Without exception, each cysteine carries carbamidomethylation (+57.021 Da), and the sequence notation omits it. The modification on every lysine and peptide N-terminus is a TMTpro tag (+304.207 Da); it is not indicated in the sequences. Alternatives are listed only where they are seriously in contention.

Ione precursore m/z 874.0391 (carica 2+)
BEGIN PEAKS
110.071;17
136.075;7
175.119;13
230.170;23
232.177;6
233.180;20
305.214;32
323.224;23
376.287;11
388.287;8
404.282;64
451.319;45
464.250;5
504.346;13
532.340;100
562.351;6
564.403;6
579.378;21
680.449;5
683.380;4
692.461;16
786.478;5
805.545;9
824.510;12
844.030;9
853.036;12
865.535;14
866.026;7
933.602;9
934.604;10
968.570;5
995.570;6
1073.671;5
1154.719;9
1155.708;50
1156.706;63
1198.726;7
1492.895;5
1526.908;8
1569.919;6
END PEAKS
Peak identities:
305.214  cleaved tag
451.319  y1
564.403  y2
692.461  y3
805.545  y4
933.602  y5
934.604  y5 iso1
Top candidate: LPQNGQLQLK, probability 0.90
Molecular formula: C66[13C]14H137N17[15N]4O21
Bond coverage: 5 of 9
Protein: FRAS1-related extracellular matrix protein 1 (FREM1, Q5H8C1)
Residues: 1318-1327
Taxon: Homo sapiens
Measured neutral mass: 1746.064 Da

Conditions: This sample is of Homo sapiens origin. Protease for the digest: trypsin. For these measurements the instrument was Orbitrap Exploris 480 and fragmentation was done by HCD.